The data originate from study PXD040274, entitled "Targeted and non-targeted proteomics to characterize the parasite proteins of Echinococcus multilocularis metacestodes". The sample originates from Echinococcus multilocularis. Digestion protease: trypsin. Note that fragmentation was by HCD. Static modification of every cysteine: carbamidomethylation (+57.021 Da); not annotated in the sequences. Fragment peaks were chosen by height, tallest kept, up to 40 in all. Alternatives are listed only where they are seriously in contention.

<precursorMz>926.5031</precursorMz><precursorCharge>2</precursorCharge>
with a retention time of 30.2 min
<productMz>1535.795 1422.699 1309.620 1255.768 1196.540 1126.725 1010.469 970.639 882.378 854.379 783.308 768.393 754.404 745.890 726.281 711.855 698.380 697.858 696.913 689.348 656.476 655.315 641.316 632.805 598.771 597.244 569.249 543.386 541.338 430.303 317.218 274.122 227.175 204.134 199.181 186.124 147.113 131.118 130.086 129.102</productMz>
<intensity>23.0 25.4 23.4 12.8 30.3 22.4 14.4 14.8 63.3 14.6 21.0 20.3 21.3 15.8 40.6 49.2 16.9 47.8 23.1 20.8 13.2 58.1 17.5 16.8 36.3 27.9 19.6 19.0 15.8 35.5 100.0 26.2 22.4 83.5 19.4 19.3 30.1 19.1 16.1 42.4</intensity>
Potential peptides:
1) LCADHEGVKADILILGK | 99%
PTMs: only the fixed ones
Formula: C81H138N22O25S
Monoisotopic mass: 1850.9924 Da
Explained intensity: 82%
Cleavages seen: 13 of 16
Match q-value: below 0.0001
Protein match: Ornithine aminotransferase (EmuJ_001032200, U6I0U1)
Protein positions: 248-264
Species: Echinococcus multilocularis
Precursor neutral mass: 1850.992 Da
Assignments:
147.113: y1
204.134: y2
317.218: y3
430.303: y4
543.386: y5
656.476: y6
1126.725: y11
1255.768: y12
696.913: y13(2+)
274.122: b2
597.244: b5
726.281: b6
783.308: b7
882.378: b8
1010.469: b9
1196.540: b11
598.771: b11(2+)
1309.620: b12
655.315: b12(2+)
1422.699: b13
711.855: b13(2+)
1535.795: b14
768.393: b14(2+)
129.102: y1-H2O
130.086: y1-NH3
186.124: y2-H2O
569.249: a5
854.379: a8
199.181: int(IL-CO)
227.175: int(IL)